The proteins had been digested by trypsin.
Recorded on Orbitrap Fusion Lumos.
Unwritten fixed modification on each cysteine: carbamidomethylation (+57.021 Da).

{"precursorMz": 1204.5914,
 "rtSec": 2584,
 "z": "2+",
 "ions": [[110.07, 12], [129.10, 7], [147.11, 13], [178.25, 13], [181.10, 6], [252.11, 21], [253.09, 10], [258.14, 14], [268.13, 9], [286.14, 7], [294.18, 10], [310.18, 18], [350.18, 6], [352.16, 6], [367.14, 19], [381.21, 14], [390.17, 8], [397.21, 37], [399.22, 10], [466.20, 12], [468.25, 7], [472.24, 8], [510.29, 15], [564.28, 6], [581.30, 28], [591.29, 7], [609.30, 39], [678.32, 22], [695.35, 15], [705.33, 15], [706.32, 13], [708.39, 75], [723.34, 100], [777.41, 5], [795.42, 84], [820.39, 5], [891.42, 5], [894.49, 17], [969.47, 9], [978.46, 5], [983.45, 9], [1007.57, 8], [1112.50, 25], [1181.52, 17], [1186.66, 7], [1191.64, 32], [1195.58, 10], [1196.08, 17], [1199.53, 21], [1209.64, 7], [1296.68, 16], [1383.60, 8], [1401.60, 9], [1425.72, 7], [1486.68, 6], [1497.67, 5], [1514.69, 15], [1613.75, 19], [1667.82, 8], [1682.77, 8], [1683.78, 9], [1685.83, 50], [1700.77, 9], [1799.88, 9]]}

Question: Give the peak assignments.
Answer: b7 723.34, y7 795.42, y6 708.39, y14 1685.83, b6 609.30, y3 397.21, y10-18 1191.64, a6 581.30, b10 1112.50, b11 1199.53, int(HN) 252.11, int(DHN) 367.14, b14 1613.75, y2 310.18, precursor-17^2 1196.08, y8 894.49, b11-18 1181.52, y11 1296.68, b7-18 705.33, a7 695.35, y4 510.29, b13 1514.69, b3 258.14, b7-17 706.32, y1 147.11, H immonium 110.07, int(VDHN) 466.20, precursor-18^2 1195.58, int(DH) 253.09, int(SPTL) 399.22, b15 1700.77, y15 1799.88, int(SPT-18) 268.13, b15-18 iso1 1683.78, b12 1401.60, b9 983.45, y9 1007.57, b5 472.24, int(PYE) 390.17, y14-18 1667.82, b12-18 1383.60, b15-18 1682.77, y1-18 129.10, y12 1425.72, b6-18 591.29, y10 1209.64, int(SPT) 286.14, int(VDH) 352.16, b13-17 1497.67, y7-18 777.41, b8 820.39

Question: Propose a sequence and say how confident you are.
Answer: TGVVDHNPYESW[Oxidation]LVSPTLSYK
Confidence: 0.90

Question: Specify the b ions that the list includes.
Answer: b3, b5, b6, b7, b8, b9, b10, b11, b12, b13, b14 and b15.